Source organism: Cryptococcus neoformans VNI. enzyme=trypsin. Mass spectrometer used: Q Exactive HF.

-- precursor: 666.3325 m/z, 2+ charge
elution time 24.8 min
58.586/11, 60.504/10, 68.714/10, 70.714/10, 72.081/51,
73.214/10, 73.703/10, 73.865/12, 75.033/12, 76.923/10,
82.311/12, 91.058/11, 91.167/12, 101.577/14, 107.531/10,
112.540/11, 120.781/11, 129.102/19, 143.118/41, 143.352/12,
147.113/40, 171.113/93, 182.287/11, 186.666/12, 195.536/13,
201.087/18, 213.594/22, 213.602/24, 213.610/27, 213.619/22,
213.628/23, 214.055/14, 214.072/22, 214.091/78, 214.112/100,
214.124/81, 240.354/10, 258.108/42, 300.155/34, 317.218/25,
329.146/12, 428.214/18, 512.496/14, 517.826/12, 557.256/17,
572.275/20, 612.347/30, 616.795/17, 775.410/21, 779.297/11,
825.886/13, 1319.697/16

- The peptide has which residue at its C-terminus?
  K, lysine.

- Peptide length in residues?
  Length: 12 residues.

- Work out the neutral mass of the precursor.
  1330.650 Da. Working: subtract the proton mass 1.00728 from the m/z, then multiply by 2.

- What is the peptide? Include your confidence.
  VAEQEYGHTGIK (confidence 0.99)

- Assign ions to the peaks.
  72.081 immonium V, 129.102 y1-H2O, 143.118 a2, 147.113 y1, 171.113 b2, 300.155 b3, 317.218 y3, 329.146 internal AEQ, 428.214 b4, 557.256 b5, 572.275 y10-H2O^2, 612.347 y6, 616.795 y11^2, 775.410 y7